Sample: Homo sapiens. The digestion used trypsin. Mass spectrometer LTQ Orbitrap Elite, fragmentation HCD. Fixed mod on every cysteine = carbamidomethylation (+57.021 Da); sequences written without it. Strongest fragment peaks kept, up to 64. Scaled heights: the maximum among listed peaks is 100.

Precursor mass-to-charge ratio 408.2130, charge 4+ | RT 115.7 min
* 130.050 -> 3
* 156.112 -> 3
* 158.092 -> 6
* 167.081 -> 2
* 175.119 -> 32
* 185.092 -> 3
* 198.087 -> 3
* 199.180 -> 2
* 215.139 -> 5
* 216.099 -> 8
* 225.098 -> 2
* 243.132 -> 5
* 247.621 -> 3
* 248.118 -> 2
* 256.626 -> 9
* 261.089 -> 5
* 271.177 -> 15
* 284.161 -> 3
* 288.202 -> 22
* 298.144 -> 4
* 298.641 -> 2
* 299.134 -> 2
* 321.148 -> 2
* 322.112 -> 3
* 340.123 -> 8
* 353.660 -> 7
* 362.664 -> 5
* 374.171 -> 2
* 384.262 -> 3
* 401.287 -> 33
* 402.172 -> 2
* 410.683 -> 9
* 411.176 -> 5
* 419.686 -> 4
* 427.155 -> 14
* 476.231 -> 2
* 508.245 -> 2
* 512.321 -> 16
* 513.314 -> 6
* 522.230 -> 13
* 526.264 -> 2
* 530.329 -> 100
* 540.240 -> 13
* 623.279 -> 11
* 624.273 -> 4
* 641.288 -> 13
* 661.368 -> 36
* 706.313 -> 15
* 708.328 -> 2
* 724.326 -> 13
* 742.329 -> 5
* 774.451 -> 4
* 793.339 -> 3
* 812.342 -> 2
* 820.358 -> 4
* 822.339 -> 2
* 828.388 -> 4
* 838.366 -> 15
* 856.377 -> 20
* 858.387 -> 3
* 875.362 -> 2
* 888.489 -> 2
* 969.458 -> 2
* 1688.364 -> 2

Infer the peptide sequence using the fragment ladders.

In neutral form, the 4+ precursor at m/z 408.2130 has a mass of 1628.823 Da.

Take water plus a proton (19.018) as the start and read the y series from the C-terminus:
y1 175.119: +156.101 = R
y2 288.202: +113.083 = L/I
y3 401.287: +113.085 = L/I
y4 530.329: +129.042 = E
y5 661.368: +131.039 = M
y6 774.451: +113.083 = L/I
y7 888.489: +114.038 = N
Final y -> MH+: 741.34 = a gap that this step does not resolve

The b series is read from the N-terminus and starts from a proton (1.007):
b? 340.123: +339.116 = a gap that this step does not resolve
b? 427.155: +87.032 = S
b? 540.240: +113.085 = L/I
b? 641.288: +101.048 = T
b? 742.329: +101.041 = T
b? 856.377: +114.048 = N
b? 969.458: +113.081 = L/I

Putting the steps together: [339.116 Da]SLTTNLMELLR. This is not a full sequence. Leu and Ile weigh the same, so both are written L.

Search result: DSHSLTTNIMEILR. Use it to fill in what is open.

339.116: DSH, 339.118 by calculation
The whole peptide comes to 1628.819 Da, against 1628.823 measured.

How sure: 99%
Ions assigned: 158.092: y1-NH3+, 175.119: y1+, 198.087: TN-H2O internal, 215.139: LT internal, 216.099: TN internal, 225.098: SH internal, 243.132: EI internal, 261.089: ME internal, 271.177: y2-NH3+, 288.202: y2+, 321.148: b6++, 322.112: b3-H2O+, 340.123: b3+, 362.664: b7-H2O++, 374.171: IME internal, 384.262: y3-NH3+, 401.287: y3+, 419.686: b8-H2O++, 427.155: b4+, 476.231: b9-H2O++, 512.321: y4-H2O+, 522.230: b5-H2O+, 530.329: y4+, 540.240: b5+, 623.279: b6-H2O+, 641.288: b6+, 661.368: y5+, 724.326: b7-H2O+, 742.329: b7+, 774.451: y6+, 828.388: a8+, 838.366: b8-H2O+, 856.377: b8+, 888.489: y7+, 969.458: b9+